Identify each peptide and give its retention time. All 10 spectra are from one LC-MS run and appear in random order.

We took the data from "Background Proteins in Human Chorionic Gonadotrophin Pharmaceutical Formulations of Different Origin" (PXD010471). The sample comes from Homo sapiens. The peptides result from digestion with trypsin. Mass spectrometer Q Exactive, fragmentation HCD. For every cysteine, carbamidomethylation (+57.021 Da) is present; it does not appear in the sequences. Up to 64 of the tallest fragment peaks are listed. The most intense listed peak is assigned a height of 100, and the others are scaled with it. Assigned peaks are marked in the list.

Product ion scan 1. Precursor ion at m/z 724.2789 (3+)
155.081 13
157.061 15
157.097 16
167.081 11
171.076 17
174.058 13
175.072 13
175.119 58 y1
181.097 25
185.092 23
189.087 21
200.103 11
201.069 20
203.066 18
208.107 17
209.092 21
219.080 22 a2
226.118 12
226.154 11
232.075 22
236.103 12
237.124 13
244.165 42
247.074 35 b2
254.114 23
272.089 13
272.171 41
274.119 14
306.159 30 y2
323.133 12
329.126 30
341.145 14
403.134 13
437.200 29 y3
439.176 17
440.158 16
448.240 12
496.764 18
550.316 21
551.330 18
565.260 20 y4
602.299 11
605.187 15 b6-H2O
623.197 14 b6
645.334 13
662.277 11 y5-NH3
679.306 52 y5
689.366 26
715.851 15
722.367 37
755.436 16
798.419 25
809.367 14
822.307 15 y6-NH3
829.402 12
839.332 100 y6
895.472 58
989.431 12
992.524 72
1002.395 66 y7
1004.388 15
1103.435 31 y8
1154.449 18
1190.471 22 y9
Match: MDSDSSPSSSSTYCNQMMR [99%]
Elution time: 13.0 minutes

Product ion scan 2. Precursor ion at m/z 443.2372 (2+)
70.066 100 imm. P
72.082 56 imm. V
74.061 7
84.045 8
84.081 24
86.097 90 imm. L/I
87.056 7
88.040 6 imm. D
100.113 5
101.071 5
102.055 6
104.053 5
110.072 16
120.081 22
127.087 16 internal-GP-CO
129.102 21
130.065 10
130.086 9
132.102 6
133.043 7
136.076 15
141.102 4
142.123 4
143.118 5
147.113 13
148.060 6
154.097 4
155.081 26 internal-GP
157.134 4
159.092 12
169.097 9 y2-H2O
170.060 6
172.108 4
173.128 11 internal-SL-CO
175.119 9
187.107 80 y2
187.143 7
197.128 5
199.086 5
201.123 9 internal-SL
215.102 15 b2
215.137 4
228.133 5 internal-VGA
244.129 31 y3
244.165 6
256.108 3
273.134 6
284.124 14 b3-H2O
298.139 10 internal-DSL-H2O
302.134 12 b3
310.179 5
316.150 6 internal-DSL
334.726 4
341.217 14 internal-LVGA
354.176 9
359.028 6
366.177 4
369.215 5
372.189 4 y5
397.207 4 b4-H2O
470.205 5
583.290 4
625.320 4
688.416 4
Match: VDSLVGAGPA [99%]
Elution time: 16.4 minutes

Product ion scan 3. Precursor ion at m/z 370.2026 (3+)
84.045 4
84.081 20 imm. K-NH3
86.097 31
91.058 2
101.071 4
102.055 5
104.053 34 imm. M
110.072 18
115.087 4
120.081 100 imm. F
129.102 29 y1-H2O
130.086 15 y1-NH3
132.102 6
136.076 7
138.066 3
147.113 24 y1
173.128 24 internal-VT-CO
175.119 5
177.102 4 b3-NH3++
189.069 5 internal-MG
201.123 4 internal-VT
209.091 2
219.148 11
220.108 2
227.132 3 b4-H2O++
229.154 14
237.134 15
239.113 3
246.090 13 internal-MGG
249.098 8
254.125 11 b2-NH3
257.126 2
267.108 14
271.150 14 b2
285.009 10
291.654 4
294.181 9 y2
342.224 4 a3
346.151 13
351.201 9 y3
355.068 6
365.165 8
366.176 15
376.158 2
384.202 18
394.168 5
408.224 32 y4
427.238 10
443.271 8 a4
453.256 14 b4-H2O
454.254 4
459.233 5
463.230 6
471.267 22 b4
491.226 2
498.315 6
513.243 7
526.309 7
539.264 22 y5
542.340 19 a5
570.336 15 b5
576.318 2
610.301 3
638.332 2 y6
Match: NRVTVMGGFK [99%]
Elution time: 15.8 minutes

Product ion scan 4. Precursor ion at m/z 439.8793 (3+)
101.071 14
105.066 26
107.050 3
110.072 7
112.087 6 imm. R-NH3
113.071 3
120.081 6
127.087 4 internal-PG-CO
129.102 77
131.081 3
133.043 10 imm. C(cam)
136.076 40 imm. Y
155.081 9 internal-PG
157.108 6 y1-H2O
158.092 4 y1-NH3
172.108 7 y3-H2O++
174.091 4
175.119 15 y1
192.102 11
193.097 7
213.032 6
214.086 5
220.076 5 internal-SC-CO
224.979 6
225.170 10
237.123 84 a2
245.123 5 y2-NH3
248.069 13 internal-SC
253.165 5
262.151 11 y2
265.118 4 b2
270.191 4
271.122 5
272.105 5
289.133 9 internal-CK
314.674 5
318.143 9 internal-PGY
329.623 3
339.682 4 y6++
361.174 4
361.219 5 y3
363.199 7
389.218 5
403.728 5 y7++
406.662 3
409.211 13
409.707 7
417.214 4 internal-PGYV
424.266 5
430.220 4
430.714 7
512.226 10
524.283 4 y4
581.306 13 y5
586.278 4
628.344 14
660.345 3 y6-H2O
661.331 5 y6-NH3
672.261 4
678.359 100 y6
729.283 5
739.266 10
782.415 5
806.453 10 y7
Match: TYSCKPGYVSR [99%]
Elution time: 8.3 minutes

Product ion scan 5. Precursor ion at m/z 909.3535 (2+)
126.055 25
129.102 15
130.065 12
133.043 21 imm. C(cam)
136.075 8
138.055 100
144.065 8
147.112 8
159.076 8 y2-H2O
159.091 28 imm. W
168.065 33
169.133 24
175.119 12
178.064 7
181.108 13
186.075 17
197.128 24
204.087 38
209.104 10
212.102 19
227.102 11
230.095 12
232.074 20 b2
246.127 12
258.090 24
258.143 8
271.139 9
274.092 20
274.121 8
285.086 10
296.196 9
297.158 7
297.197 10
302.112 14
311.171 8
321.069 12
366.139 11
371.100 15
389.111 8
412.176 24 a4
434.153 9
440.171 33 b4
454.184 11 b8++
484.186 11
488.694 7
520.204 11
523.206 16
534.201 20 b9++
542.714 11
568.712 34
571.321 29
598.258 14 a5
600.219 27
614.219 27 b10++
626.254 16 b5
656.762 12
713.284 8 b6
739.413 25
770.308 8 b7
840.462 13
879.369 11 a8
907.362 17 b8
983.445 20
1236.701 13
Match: ACAHWSGHCCLWDAS [99%]
Elution time: 18.6 minutes

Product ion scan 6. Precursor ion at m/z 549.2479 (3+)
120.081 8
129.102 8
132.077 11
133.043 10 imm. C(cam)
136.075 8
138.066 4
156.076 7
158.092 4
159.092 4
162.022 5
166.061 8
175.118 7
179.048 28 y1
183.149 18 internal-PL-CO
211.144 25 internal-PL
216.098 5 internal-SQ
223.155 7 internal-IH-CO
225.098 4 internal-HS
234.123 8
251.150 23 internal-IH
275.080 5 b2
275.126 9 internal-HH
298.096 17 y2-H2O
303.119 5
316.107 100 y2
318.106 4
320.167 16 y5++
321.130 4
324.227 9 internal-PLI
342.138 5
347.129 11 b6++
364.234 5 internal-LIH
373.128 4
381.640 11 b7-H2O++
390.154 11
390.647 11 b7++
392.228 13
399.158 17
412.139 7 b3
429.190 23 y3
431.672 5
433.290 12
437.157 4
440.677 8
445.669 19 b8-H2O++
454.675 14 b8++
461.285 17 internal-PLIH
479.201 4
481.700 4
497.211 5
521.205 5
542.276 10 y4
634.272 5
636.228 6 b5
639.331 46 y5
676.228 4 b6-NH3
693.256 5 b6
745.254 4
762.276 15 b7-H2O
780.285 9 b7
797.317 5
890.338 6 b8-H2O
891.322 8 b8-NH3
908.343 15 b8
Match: NCHHSGSQVPLIHC [99%]
Elution time: 14.2 minutes

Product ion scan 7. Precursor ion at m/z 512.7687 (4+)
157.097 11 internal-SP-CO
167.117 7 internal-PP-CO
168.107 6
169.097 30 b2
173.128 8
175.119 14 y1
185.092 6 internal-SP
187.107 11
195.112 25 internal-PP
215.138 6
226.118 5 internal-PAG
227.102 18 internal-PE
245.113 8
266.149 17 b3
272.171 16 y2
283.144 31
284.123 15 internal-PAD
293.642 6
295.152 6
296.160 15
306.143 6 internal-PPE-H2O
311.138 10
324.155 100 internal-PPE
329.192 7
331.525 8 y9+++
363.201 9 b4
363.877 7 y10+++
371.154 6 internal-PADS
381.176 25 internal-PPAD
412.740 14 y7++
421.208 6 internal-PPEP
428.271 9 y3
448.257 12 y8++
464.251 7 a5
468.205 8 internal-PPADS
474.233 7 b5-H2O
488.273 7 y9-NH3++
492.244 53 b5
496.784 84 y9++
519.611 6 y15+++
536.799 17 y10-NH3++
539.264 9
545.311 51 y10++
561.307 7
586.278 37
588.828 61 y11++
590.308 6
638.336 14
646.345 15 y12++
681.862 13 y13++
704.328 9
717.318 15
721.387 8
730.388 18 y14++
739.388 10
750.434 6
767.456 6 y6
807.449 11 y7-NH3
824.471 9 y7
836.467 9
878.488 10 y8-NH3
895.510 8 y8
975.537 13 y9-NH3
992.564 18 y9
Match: PAPPEPPADSPPAGPLERPR [99%]
Elution time: 17.2 minutes

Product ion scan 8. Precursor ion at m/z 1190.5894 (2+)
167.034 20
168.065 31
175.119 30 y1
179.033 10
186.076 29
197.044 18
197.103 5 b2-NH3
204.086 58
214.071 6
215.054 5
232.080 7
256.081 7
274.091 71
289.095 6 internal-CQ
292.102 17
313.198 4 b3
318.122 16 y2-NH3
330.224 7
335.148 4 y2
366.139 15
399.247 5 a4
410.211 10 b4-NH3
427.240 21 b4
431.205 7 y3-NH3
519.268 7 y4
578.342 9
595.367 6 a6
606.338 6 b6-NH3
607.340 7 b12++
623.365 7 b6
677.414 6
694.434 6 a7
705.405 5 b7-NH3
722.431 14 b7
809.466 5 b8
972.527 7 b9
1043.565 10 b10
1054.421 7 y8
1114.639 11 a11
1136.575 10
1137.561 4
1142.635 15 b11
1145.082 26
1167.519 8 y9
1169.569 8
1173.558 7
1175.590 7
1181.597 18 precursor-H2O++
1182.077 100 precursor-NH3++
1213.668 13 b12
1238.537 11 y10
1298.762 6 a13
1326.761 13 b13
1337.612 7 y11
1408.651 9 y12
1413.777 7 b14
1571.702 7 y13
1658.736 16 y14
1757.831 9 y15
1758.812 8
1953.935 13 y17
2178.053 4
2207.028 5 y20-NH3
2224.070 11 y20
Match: RGVNPVVSYAVALSCQCALCR [99%]
Elution time: 32.3 minutes

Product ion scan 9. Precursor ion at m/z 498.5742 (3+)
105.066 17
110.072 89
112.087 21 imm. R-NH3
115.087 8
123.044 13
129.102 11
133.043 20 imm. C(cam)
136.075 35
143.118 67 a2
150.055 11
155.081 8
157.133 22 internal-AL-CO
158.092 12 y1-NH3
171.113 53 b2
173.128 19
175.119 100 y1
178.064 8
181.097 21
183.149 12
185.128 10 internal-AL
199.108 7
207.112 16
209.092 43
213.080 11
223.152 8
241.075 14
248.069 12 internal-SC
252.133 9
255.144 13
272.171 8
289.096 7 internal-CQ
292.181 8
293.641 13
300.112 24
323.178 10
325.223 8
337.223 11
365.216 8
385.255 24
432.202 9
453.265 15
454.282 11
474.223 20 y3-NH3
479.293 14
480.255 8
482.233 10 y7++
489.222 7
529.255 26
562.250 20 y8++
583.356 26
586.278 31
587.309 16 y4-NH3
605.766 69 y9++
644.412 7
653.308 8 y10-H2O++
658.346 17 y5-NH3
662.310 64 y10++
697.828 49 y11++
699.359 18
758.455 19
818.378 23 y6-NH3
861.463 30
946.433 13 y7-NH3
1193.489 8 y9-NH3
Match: VALSCQCALCRR [99%]
Elution time: 13.3 minutes

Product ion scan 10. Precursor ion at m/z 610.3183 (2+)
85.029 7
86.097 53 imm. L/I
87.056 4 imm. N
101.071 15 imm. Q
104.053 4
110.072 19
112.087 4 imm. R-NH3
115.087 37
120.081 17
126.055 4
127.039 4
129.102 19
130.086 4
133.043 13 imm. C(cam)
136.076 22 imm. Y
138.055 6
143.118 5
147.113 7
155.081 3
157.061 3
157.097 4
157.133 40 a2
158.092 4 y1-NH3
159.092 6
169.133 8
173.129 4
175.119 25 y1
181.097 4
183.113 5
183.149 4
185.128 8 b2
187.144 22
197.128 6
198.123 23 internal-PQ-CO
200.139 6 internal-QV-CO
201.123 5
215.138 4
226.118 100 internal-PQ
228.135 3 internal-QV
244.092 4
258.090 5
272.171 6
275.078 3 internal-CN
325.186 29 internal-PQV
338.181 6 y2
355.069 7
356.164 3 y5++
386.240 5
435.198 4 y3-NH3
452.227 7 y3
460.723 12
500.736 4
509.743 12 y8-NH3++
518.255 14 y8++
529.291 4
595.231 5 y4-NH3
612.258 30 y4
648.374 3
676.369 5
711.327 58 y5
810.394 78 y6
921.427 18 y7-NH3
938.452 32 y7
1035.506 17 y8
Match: ALPQVVCNYR [99%]
Elution time: 18.1 minutes